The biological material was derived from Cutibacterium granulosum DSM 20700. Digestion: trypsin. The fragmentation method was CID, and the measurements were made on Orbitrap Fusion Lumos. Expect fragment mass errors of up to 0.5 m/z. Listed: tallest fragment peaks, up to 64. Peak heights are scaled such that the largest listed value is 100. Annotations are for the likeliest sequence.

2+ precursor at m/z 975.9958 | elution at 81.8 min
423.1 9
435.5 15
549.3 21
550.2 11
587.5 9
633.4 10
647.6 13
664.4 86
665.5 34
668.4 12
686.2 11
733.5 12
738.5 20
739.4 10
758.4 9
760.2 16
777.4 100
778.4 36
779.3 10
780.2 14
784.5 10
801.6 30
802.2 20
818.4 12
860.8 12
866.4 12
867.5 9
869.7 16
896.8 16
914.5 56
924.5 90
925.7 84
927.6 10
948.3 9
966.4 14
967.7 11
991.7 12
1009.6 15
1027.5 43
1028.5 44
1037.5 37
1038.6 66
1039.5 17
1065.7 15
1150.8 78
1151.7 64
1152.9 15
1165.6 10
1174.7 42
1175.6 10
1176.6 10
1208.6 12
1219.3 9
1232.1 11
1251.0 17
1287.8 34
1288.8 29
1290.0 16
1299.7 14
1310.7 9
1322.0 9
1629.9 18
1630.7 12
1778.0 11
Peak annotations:
m/z 435.5: y(3)
m/z 549.3: y(4)
m/z 664.4: y(5)
m/z 665.5: y(5) M+1
m/z 777.4: y(6)
m/z 778.4: y(6) M+1
m/z 914.5: b(8)
m/z 924.5: y(7)
m/z 1009.6: b(9)-H2O
m/z 1027.5: b(9)
m/z 1037.5: y(8)
m/z 1150.8: y(9)
m/z 1151.7: y(9) M+1
m/z 1174.7: b(10)
m/z 1175.6: b(10) M+1
m/z 1287.8: b(11)
m/z 1288.8: b(11) M+1
m/z 1629.9: b(14)
m/z 1630.7: b(14) M+1
Ranked matches:
1. DVEN(deam)QDVLLFIDNIFR - 0.50
2. DVENQ(deam)DVLLFIDNIFR - 0.40
These differ only in where the modification sits.
From protein: ATP synthase subunit beta (atpD, U1F213) | Position in protein: 252-267